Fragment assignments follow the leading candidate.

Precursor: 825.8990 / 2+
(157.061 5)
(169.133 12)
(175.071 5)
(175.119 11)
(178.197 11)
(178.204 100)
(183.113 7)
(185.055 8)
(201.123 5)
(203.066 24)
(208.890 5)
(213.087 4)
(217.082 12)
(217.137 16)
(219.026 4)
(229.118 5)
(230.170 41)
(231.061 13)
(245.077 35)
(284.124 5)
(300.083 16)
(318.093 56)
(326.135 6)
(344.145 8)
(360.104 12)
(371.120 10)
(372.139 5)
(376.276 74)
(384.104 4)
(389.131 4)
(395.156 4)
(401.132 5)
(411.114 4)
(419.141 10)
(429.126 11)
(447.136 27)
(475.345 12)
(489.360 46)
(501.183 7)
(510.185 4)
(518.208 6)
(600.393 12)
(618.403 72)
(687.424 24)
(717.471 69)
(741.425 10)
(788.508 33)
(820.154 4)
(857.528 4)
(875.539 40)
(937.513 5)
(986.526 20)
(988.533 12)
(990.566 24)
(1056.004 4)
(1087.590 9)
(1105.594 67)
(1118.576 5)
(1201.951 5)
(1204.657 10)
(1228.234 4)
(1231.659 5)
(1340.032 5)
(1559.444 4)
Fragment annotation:
y1	376.276
y2	489.360
y3	618.403
y4	717.471
y5	788.508
y6	875.539
y7	990.566
y8	1105.594
y9	1204.657
b2	203.066
b3	318.093
b4	447.136
y3-H2O	600.393
y6-H2O	857.528
y8-H2O	1087.590
b2-H2O	185.055
b3-H2O	300.083
b4-H2O	429.126
a2	175.071
a4	419.141
internal-EV-CO	201.123
internal-DE-CO	217.082
internal-EV	229.118
internal-DD	231.061
internal-DE	245.077
internal-DEV-H2O	326.135
internal-DEV	344.145
internal-DDE	360.104
internal-DDSA	389.131
whole tag	230.170
First choice: SDDEVDDSAVELK[+229.1629] (secure)
Formula: C65[13C]4H112N15[15N]O30; Calculated mass: 1649.7835 Da; Share of listed intensity explained: 69%; Cleavages seen: 11 of 12; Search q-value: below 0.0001; Taxon: Mus musculus; Order not fixed by the main ion series: S1-D2

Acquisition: organism=Mus musculus. Liver lysed in 8 M urea/TEAB, digested with LysC and trypsin, TMT 10-plex labelled, basic pH reverse-phase fractionation into 24 fractions, each run 2 h on Easy nLC 1200 with Orbitrap Fusion Lumos, HCD MS2. The sample: run type: fraction series; material: liver; genotype: Hlcs floxed; time: 24 h fasted; tmt mix: eGFP-injected control and iCre-injected Hlcs liver knockout; fraction: 20. Digestion was done with trypsin. For these measurements the instrument was Orbitrap Fusion Lumos and fragmentation was done by HCD.